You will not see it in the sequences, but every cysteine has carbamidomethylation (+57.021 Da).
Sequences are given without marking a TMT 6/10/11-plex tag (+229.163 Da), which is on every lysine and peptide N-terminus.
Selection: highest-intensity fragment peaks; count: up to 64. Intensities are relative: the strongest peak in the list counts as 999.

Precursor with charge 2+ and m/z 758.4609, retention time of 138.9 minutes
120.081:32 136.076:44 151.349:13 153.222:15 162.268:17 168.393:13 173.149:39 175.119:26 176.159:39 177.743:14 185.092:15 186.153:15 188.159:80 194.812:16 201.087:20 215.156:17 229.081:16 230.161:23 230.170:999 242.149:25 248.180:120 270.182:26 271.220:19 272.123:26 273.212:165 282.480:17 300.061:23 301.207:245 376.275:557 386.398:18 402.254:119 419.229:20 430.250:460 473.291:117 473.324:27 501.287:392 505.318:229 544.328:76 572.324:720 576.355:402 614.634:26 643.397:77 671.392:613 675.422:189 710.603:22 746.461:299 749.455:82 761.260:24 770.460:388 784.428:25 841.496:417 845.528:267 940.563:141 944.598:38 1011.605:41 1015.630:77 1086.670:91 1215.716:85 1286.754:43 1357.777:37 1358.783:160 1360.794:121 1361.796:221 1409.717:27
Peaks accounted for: 201.087 [internal EA] | 230.170 [tag ion] | 242.149 [internal AAV] | 270.182 [internal AVV] | 272.123 [internal EAA] | 273.212 [a1] | 301.207 [b1] | 376.275 [y1] | 402.254 [a2] | 430.250 [b2] | 473.291 [a3] | 501.287 [b3] | 505.318 [y2] | 544.328 [a4] | 572.324 [b4] | 576.355 [y3] | 643.397 [a5] | 671.392 [b5] | 675.422 [y4] | 746.461 [y5] | 749.455 [precursor-H2O++] | 770.460 [b6] | 841.496 [b7] | 845.528 [y6] | 940.563 [b8] | 944.598 [y7] | 1011.605 [b9] | 1015.630 [y8] | 1086.670 [y9] | 1215.716 [y10]
Proposed peptide: AEAAVVAVAEK [very high]
Molecular formula: C62[13C]8H120N14[15N]2O20
Precursor error: -0.1 ppm
Share of listed intensity explained: 84%
Cleavages seen: 10 of 10
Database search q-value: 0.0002
Observed mass: 1514.907 Da
Residues whose order the peaks leave open: none

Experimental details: The sample derives from Homo sapiens. Experimental condition: material: lung tissue; clinical group: never-smoker lung adenocarcinoma without EGFR or ALK alteration; extract: tryptic peptides, high-pH reversed-phase fraction, global proteome; fraction: 13. Protein digestion was performed with trypsin. The instrument in this experiment was Q Exactive; ions were fragmented by HCD.